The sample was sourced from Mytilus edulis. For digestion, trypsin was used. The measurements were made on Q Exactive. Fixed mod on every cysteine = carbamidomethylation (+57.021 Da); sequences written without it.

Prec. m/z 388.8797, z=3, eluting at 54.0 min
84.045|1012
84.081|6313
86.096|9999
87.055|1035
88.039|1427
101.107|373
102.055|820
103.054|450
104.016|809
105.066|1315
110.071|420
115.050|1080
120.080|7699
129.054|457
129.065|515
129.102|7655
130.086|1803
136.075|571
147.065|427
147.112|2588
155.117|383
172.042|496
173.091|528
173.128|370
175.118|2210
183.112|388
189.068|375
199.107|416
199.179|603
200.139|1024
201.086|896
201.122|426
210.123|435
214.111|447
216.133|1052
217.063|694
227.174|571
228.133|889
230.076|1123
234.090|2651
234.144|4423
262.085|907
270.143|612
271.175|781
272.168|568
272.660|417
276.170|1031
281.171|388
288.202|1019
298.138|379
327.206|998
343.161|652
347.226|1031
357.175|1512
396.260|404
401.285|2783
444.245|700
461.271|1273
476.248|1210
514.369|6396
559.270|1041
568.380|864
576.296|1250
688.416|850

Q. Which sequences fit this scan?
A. {"FKAELDNLSK": 0.99}

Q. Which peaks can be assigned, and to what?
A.
147.112  y1+
234.144  y2+
347.226  y3+
461.271  y4+
576.296  y5+
276.170  b2+
476.248  b4+
129.102  y1-H2O+
130.086  y1-NH3+
216.133  y2-H2O+
444.245  y4-NH3+
559.270  y5-NH3+
343.161  LDN internal
84.045  imm. E-H2O
84.081  imm. K-NH3
86.096  imm. L/I
87.055  imm. N
88.039  imm. D
101.107  imm. K
102.055  imm. E
120.080  imm. F

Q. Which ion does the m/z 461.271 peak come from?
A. The signal at m/z 461.271 is annotated y4+: the last 4 residues (NLSK), charge 1+.